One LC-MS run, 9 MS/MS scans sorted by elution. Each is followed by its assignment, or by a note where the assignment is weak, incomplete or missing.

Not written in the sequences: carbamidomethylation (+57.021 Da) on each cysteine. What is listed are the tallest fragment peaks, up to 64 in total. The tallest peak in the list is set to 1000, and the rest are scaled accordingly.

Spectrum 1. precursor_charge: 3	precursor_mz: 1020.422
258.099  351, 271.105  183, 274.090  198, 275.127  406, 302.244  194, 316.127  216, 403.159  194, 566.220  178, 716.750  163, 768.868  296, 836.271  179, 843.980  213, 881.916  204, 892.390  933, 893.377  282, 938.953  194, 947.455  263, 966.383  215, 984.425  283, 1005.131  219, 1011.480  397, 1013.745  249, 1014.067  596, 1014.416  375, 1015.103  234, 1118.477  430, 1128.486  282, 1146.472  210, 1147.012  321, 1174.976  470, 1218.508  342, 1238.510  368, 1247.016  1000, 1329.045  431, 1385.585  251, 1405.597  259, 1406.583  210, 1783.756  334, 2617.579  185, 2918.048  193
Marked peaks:
ion	m/z
b4+	316.127
b5+	403.159
b6+	566.220
y20++	892.390
y11+	984.425
p-H2O+++	1014.067
p-NH3+++	1014.416
y13+	1128.486
y25++	1146.472
y26++	1174.976
y27++	1218.508
y28-NH3++	1238.510
y28++	1247.016
y16+	1405.597
y20+	1783.756
Proposed peptides: {"SGGNSYGSGGSSYNPGSHGGYGSGSGGGSSYQGK at M+1": "90%"}
Modified residues: none
Cleavages seen: 10 of 33

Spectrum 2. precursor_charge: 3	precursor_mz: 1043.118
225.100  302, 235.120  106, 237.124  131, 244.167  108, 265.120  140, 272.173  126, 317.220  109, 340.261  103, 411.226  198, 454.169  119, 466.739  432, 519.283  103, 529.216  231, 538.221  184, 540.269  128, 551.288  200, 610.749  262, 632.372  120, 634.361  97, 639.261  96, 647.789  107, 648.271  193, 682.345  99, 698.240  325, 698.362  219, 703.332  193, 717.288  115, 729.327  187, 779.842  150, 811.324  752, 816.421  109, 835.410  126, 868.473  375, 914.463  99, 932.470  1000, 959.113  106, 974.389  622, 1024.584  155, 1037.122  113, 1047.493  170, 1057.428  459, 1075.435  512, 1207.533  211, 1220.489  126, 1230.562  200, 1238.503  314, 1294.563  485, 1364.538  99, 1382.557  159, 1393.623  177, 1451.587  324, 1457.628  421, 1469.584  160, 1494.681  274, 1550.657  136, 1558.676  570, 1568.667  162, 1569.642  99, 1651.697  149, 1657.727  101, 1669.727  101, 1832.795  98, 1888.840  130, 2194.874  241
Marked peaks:
ion	m/z
b2+	225.100
internal PH	235.120
internal YT-CO	237.124
internal YT	265.120
y3+	317.220
b5+	454.169
y8++	466.739
b10-H2O++	529.216
b10++	538.221
y5+	551.288
b11-H2O++	610.749
y6-CH4SO+	634.361
b12-H2O++	639.261
y11++	647.789
b12++	648.271
b7+	698.240
y6+	698.362
y12++	729.327
y13++	779.842
b8+	811.324
y7+	835.410
y8-CH4SO+	868.473
y8-H2O+	914.463
y8+	932.470
b9+	974.389
p-NH3+++	1037.122
y9+	1047.493
b10-H2O+	1057.428
b10+	1075.435
y10+	1207.533
b11-H2O+	1220.489
y11-CH4SO+	1230.562
b11+	1238.503
y11+	1294.563
b13-H2O+	1364.538
b13+	1382.557
y12-CH4SO+	1393.623
b14-H2O+	1451.587
y12+	1457.628
b14+	1469.584
y13-CH4SO+	1494.681
b15-H2O+	1550.657
y13+	1558.676
b15+	1568.667
b16-H2O+	1651.697
y14+	1657.727
b16+	1669.727
b17+	1832.795
y17+	1888.840
b20+	2194.874
Proposed peptides: {"HSGGDEDIYTYGSSVTYSCDPHFSM(+15.99)IGK at M+1": "99%"}
Modified residues: oxidation on M25
Cleavages seen: 20 of 27

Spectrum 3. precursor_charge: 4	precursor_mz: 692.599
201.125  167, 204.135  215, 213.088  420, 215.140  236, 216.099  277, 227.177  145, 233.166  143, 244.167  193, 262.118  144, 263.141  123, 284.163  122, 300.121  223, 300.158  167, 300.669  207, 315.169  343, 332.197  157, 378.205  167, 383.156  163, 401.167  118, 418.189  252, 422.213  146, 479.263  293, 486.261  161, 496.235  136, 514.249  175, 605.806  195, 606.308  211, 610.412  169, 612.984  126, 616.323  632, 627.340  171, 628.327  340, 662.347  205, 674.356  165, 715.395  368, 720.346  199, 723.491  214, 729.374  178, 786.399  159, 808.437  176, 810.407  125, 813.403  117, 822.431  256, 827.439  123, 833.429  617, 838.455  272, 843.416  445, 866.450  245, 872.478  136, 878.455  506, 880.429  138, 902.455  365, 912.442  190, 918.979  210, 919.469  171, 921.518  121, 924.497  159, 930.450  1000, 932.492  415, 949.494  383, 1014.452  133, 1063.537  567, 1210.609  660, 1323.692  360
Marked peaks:
ion	m/z
y2+	204.135
internal PD	213.088
internal LT	215.140
internal TGG	216.099
internal LL	227.177
internal FN	262.118
internal YV	263.141
internal SPD	300.121
y3-NH3+	315.169
y3+	332.197
b3-NH3+	401.167
b3+	418.189
b8++	422.213
y4+	479.263
internal PDSTL	514.249
y10++	605.806
y10++ iso1	606.308
y16+++	612.984
y5+	616.323
internal PDSTLL	627.340
b5+	628.327
y11++	662.347
y6+	715.395
b6+	729.374
b7+	786.399
b8+	843.416
b9-CH4SO+	866.450
y7+	878.455
a9+	902.455
b9-H2O+	912.442
y16++	918.979
b9+	930.450
y8+	949.494
y9+	1063.537
y10+	1210.609
y11+	1323.692
Proposed peptides: {"M(+15.99)NRPLTGGSPDSTLLFNAYVHFQGK at M+1": "99%"}
Modified residues: oxidation on M1
Cleavages seen: 16 of 24

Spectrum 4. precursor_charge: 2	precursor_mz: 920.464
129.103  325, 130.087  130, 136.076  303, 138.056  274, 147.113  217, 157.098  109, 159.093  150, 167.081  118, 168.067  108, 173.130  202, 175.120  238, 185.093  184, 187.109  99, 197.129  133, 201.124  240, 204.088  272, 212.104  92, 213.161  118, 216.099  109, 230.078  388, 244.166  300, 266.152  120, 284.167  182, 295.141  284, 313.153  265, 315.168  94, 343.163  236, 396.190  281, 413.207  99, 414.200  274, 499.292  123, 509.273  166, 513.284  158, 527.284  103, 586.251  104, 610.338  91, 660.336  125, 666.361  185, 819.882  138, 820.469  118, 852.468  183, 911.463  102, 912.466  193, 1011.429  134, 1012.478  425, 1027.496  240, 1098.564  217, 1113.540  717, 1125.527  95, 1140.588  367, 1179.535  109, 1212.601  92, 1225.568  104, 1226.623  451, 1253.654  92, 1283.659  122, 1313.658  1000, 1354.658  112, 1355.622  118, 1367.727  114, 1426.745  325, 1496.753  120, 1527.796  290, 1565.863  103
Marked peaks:
ion	m/z
y1-H2O+	129.103
y1-NH3+	130.087
y1+	147.113
immonium W	159.093
b2+	230.078
y2+	284.167
a3+	315.168
b3+	343.163
y4+	513.284
b5+	586.251
y7+	912.466
y8+	1027.496
b9+	1113.540
y9+	1140.588
y10+	1253.654
y11+	1367.727
y12+	1496.753
Proposed peptides: {"NDIENILDWNVTQHK at M+1": "99%"}
Modified residues: none
Cleavages seen: 11 of 14

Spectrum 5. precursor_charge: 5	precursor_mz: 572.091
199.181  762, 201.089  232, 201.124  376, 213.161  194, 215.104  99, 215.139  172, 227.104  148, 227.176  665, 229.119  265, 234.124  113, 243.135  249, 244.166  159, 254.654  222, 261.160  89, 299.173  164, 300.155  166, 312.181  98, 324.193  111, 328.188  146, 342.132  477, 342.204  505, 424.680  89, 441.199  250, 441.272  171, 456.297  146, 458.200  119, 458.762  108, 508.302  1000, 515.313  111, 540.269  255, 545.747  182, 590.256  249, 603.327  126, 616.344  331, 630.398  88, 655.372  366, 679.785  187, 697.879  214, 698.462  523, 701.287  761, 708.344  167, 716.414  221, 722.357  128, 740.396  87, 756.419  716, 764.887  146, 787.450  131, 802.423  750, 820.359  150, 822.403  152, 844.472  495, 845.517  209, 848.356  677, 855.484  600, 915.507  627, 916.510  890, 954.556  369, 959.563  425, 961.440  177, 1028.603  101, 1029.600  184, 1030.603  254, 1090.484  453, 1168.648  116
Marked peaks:
ion	m/z
y4++	254.654
internal EVA	300.155
y2+	312.181
internal LEV-H2O	324.193
y5++	328.188
internal PED	342.132
internal LEV	342.204
b7++	424.680
internal PEDV	441.199
b4+	458.200
y4+	508.302
internal PEDVV	540.269
b9++	545.747
y5+	655.372
y12++	697.879
b6+	701.287
y6+	756.419
a7+	820.359
b7+	848.356
y7+	855.484
y8+	954.556
b8+	961.440
b9+	1090.484
y10+	1168.648
Proposed peptides: {"REGDDQFLEVAEAPEDVVVTFPVHR at M+2": "99%"}
Modified residues: none
Cleavages seen: 13 of 24

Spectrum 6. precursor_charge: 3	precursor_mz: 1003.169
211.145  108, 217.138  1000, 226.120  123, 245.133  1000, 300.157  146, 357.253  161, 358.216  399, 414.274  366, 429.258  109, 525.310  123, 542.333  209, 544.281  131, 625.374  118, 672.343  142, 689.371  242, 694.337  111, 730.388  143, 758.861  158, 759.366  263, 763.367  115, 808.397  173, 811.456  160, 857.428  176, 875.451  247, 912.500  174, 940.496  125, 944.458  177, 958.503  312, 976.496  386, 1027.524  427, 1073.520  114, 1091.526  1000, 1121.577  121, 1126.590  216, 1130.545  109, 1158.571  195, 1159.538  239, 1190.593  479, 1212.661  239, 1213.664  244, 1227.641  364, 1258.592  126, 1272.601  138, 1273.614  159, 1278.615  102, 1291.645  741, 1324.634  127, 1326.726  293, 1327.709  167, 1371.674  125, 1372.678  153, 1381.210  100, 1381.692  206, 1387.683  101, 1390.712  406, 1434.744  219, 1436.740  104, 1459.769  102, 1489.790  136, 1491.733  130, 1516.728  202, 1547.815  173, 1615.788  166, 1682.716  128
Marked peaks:
ion	m/z
internal PL	211.145
a2+	217.138
b2+	245.133
internal LAD	300.157
y3+	357.253
b3+	358.216
y4+	414.274
b4+	429.258
y5-NH3+	525.310
y5+	542.333
b5+	544.281
y6-CH4SO+	625.374
b6+	672.343
y6+	689.371
b12++	694.337
b13++	758.861
b13++ iso1	759.366
b14++	808.397
y7-CH4SO+	811.456
b8+	857.428
y7+	875.451
y8-CH4SO+	912.500
b9+	944.458
y8-H2O+	958.503
y8+	976.496
y9-CH4SO+	1027.524
y9-H2O+	1073.520
y9+	1091.526
y10-CH4SO+	1126.590
b10+	1130.545
y20-H2O++	1158.571
y10+	1190.593
y11-CH4SO+	1227.641
y11-H2O+	1273.614
y11+	1291.645
y23++	1324.634
y24++	1381.210
b12+	1387.683
y12+	1390.712
y13+	1489.790
b13+	1516.728
b14+	1615.788
Proposed peptides: {"MLLADQGQSWKEEVVTVDTWM(+15.99)QGPLK at M+2": "99%"}
Modified residues: oxidation on M21
Cleavages seen: 20 of 25

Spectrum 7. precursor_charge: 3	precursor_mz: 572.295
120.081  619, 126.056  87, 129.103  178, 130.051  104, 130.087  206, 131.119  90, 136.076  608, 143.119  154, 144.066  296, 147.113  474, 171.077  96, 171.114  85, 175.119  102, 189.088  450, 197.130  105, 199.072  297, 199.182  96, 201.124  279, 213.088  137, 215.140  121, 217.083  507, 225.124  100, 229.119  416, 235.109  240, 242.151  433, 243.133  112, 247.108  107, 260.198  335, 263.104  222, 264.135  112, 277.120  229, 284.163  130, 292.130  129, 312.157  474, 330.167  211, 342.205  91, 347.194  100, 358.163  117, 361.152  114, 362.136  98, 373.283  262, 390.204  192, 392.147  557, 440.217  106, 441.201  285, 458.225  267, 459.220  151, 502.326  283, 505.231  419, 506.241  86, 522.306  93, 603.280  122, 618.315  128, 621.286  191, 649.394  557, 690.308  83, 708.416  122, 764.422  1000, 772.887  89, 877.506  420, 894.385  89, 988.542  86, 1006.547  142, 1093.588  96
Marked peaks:
ion	m/z
immonium F	120.081
y1-H2O+	129.103
y1-NH3+	130.087
immonium Y	136.076
y1+	147.113
a2+	189.088
internal TI-H2O	197.130
b2-H2O+	199.072
internal LD-CO	201.124
internal TI	215.140
b2+	217.083
internal EL-H2O	225.124
internal LD	229.119
internal DF-CO	235.109
internal IQ	242.151
internal EL	243.133
y2+	260.198
internal DF	263.104
internal QY-CO	264.135
internal FE	277.120
internal QY	292.130
b3-H2O+	312.157
b3+	330.167
internal ELD	358.163
y3+	373.283
internal FEL	390.204
internal DFE	392.147
b4-H2O+	440.217
b4-NH3+	441.201
b4+	458.225
y4+	502.326
internal ELDF	505.231
b5-H2O+	603.280
b5+	621.286
y5+	649.394
b6-H2O+	690.308
y6+	764.422
y7+	877.506
y8-H2O+	988.542
y8+	1006.547
y9+	1093.588
Proposed peptides: {"DTIQYSELDFELIK at M+1": "99%"}
Modified residues: none
Cleavages seen: 12 of 13

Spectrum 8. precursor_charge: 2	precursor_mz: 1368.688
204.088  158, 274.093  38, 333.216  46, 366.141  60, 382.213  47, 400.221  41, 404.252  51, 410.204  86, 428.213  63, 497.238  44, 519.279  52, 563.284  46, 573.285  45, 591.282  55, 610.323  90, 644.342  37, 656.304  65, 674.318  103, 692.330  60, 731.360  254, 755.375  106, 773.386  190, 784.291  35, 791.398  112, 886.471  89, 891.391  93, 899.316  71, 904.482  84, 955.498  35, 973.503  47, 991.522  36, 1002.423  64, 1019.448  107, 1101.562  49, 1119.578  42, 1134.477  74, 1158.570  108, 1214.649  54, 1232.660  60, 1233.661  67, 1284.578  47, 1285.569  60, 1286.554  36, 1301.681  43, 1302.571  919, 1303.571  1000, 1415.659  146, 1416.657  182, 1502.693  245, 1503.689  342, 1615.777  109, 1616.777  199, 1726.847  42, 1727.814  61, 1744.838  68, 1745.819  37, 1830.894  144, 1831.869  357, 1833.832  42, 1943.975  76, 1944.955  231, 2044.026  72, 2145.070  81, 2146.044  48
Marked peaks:
ion	m/z
a5+	563.284
b5+	591.282
b6-H2O+	674.318
b6+	692.330
b7-H2O+	773.386
b7+	791.398
b8-H2O+	886.471
b8+	904.482
b9-H2O+	973.503
b9+	991.522
b20++	1101.562
y12+	1416.657
y15-H2O+	1726.847
y15-NH3+	1727.814
y15+	1744.838
y16+	1831.869
y17+	1944.955
y18+	2044.026
y19+	2145.070
Proposed peptides: {"EFEGKTVLSVTKEGLELPEDEEEK at M+1": "55%", "EFEGKTLVSVTKEGLELPEDEEEK at M+1": "15%"}

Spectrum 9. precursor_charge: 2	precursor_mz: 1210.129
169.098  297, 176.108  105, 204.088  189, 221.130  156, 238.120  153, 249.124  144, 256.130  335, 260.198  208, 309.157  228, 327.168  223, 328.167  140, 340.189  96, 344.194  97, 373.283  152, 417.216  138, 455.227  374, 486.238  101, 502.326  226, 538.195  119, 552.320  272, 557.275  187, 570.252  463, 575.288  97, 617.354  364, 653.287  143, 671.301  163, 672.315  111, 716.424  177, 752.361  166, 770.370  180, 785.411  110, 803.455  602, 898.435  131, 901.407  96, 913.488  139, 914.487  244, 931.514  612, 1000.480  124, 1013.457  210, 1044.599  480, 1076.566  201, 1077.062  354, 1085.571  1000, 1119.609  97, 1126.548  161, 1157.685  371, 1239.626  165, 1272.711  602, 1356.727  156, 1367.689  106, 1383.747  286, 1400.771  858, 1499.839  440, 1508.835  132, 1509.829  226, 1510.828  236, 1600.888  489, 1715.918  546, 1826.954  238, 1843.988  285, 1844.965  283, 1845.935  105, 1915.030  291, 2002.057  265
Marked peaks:
ion	m/z
internal PA	169.098
a2+	221.130
internal PAS-H2O	238.120
b2+	249.124
internal PAS	256.130
y2+	260.198
internal PASA	327.168
b3-H2O+	328.167
y3+	373.283
b4+	417.216
internal PASAQ	455.227
b5-H2O+	486.238
y4+	502.326
b6-H2O+	557.275
internal PASAQD	570.252
b6+	575.288
y5+	617.354
y6+	716.424
y7+	803.455
b9-H2O+	901.407
y8-NH3+	914.487
y8+	931.514
b10-H2O+	1000.480
y9+	1044.599
y20-H2O++	1076.566
y20-NH3++	1077.062
y20++	1085.571
y10+	1157.685
y11+	1272.711
y12-NH3+	1383.747
y12+	1400.771
y13+	1499.839
y14+	1600.888
y15+	1715.918
y16-NH3+	1826.954
y16+	1843.988
y18+	2002.057
Proposed peptides: {"FTPASAQDTVQDLIQSVDELLK at M+1": "99%"}
Modified residues: none
Cleavages seen: 17 of 21

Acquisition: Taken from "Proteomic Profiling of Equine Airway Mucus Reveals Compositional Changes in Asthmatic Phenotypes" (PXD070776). The sample was taken from Equus caballus. Sample conditions: material: airway mucus from bronchoalveolar lavage fluid; extract: Alcian Blue precipitated mucus pellet, FASP tryptic digest. Digested with trypsin. The measurements used Q Exactive HF as the mass spectrometer and HCD for fragmentation.